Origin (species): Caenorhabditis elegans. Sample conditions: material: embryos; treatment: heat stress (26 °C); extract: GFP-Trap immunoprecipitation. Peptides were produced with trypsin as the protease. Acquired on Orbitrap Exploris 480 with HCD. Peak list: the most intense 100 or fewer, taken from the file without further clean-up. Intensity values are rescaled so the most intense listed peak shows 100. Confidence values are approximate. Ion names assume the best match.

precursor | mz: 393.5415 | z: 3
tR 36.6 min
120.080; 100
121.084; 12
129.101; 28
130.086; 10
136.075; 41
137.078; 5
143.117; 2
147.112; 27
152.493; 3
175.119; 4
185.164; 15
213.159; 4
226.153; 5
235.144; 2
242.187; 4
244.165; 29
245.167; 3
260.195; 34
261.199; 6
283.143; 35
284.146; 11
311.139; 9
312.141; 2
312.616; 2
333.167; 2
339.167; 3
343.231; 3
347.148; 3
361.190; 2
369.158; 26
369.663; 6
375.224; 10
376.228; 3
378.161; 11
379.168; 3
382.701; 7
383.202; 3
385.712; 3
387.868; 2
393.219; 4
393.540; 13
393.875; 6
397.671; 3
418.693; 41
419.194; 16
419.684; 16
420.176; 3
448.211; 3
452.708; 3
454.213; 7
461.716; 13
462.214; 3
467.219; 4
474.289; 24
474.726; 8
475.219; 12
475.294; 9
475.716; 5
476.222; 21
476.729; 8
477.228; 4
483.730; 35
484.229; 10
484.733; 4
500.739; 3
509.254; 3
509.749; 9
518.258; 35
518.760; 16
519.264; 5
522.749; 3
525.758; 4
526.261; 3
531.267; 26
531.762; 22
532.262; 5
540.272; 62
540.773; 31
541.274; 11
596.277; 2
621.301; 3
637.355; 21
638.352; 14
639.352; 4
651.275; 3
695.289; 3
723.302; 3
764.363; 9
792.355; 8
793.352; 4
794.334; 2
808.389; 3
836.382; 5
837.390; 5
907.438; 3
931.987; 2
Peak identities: 129.101 [y1-H2O+], 130.086 [y1-NH3+], 147.112 [y1+], 185.164 [a2+], 213.159 [b2+], 226.153 [y2-H2O+], 244.165 [y2+], 245.167 [y2+ iso1], 343.231 [y3+], 387.868 [prec-NH3+++], 393.540 [prec+++], 393.875 [prec+++ iso1], 448.211 [y8++], 474.726 [y9-H2O++], 475.219 [y9-NH3++], 483.730 [y9++], 484.229 [y9++ iso1], 484.733 [y9++ iso2], 531.267 [y10-H2O++], 531.762 [y10-NH3++], 532.262 [y10-NH3++ iso1], 540.272 [y10++], 540.773 [y10++ iso1], 541.274 [y10++ iso2], 808.389 [a8+], 836.382 [b8+], 837.390 [b8+ iso1]
Leading candidate: VLANALTDVPK + a calcium ion in place of two protons (+37.947 Da) (site open) [0.90]
Source protein: Tetratricopeptide SHNi-TPR domain-containing protein (nasp-2, O17687)
Species: Caenorhabditis elegans
Precursor neutral mass: 1177.603 Da